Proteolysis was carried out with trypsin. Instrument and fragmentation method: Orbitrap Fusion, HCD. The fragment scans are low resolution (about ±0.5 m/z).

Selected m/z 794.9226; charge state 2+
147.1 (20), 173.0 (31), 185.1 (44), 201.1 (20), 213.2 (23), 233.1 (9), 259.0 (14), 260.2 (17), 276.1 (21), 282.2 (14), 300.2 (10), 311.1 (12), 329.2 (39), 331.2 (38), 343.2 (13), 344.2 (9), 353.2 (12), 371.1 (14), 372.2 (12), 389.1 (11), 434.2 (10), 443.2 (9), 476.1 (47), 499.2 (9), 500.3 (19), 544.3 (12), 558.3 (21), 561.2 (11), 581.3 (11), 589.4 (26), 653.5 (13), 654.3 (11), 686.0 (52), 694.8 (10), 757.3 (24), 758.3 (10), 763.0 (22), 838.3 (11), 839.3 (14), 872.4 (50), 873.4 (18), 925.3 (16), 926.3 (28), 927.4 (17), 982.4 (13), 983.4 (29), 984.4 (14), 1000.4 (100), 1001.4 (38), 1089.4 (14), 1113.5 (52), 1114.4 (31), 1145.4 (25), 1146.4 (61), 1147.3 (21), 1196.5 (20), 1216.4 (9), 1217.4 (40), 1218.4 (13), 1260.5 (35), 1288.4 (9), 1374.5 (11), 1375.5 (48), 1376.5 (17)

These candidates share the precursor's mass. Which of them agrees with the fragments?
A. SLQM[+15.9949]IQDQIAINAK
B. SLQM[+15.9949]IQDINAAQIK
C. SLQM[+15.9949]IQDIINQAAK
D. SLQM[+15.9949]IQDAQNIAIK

Choice D (SLQM[+15.9949]IQDAQNIAIK). For the b and y ions, the match counts are 12 for A, 13 for B, 12 for C and 17 for D.

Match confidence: confident, 99%
Assignments: 1000.4 (y9) | 1113.5 (y10) | 872.4 (y8) | 476.1 (b4) | 329.2 (b3) | 331.2 (y3) | 1001.4 (y9 13C) | 1260.5 (y11) | 1114.4 (y10 13C) | 173.0 (a2) | 983.4 (y9-NH3) | 1145.4 (b10) | 757.3 (y7) | 558.3 (y5) | 147.1 (y1) | 201.1 (b2) | 873.4 (y8 13C) | 260.2 (y2) | 984.4 (y9-NH3 13C) | 982.4 (y9-H2O) | 311.1 (b3-H2O) | 561.2 (a5) | 694.8 (y12++) | 758.3 (y7 13C)